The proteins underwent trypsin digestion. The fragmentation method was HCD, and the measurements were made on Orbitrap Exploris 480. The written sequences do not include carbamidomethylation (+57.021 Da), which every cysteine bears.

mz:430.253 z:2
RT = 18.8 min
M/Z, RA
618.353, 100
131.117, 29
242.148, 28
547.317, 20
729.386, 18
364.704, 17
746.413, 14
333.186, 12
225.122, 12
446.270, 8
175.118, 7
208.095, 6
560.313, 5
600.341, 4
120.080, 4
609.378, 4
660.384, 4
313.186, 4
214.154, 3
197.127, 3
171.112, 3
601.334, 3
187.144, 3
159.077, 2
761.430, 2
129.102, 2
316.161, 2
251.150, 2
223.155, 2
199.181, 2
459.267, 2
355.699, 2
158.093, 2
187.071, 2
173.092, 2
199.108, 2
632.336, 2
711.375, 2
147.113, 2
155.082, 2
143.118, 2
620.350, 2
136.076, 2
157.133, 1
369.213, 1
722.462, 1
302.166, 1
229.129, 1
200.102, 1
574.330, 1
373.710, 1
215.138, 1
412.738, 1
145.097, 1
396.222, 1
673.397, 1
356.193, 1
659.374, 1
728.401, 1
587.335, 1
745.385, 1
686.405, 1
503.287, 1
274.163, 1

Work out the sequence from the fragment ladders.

Precursor at m/z 430.253 and 2+, hence neutral mass 858.491 Da.

Reading from the C-terminal end, the y series starts at water plus a proton (19.018):
y1 175.118: +156.100 = R
y3 333.186: +158.068 = tentatively A + S, or G + T, order unknown
y4 446.270: +113.084 = L/I
y5 547.317: +101.047 = T
y6 618.353: +71.036 = A
y7 746.413: +128.060 = Q
Whole peptide (MH+) minus the last y ion: 113.09 = L/I

The b series is read from the N-terminus and starts from a proton (1.007):
b2 242.148: +241.141 = tentatively L/I + Q, order unknown
b3 313.186: +71.038 = A

That gives LQATL<158.068>R; these steps do not settle the rest. Mass does not tell L from I, so L stands for either.

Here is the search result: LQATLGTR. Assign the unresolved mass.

The gap of 158.068 is GT, calculated 158.069.
The whole peptide comes to 858.492 Da, against 858.491 measured.

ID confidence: 99%
Annotation: 175.118 is y1; 333.186 is y3; 446.270 is y4; 547.317 is y5; 274.163 is y5(2+); 618.353 is y6; 746.413 is y7; 373.710 is y7(2+); 242.148 is b2; 313.186 is b3; 158.093 is y1-NH3; 316.161 is y3-NH3; 600.341 is y6-H2O; 728.401 is y7-H2O; 729.386 is y7-NH3; 364.704 is y7-H2O(2+); 225.122 is b2-NH3; 396.222 is b4-H2O; 214.154 is a2; 143.118 is int LG-CO; 145.097 is int AT-CO; 155.082 is int AT-H2O; 159.077 is int GT; 171.112 is int LG; 173.092 is int AT; 187.144 is int TL-CO; 197.127 is int TL-H2O; 200.102 is int QA; 215.138 is int TL